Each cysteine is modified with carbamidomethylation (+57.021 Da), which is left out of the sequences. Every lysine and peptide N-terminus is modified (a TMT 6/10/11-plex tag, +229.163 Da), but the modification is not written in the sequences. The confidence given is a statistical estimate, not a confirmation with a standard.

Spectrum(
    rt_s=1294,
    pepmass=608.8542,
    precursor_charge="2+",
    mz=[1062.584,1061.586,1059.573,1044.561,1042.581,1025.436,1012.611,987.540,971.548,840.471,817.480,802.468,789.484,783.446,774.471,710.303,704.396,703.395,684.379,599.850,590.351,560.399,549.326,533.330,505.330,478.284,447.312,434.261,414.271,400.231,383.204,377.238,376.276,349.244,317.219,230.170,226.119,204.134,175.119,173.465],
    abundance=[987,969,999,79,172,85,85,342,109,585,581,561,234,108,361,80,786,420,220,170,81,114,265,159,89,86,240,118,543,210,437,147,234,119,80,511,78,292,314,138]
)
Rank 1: FGVGNLPGAR
Chance of being right: 0.99
Modified residues: only the fixed ones
Theoretical neutral mass: 1215.6927 Da
Error: +0.9 ppm
Share of listed intensity explained: 43%
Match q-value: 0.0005
Measured neutral mass: 1215.694 Da
Residues the ladder does not order: P7-G8
Peaks accounted for: y1 (175.119), internal PGA (226.119), whole tag (230.170), a1 (349.244), b1 (377.238), y4-NH3 (383.204), y4 (400.231), b2 (434.261), a3 (505.330), b3 (533.330), b4 (590.351), parent-H2O 2+ (599.850), y7 (684.379), b5 (704.396), y8 (783.446), a6 (789.484), b6 (817.480), y9 (840.471), b8 (971.548), b9 (1042.581)

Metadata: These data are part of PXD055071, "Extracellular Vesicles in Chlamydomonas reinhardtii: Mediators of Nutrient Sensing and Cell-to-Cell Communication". The sample originates from Chlamydomonas reinhardtii. The sample: material: extracellular vesicles from culture medium. Protein cleavage by trypsin. Which instrument and fragmentation? Orbitrap Fusion and HCD.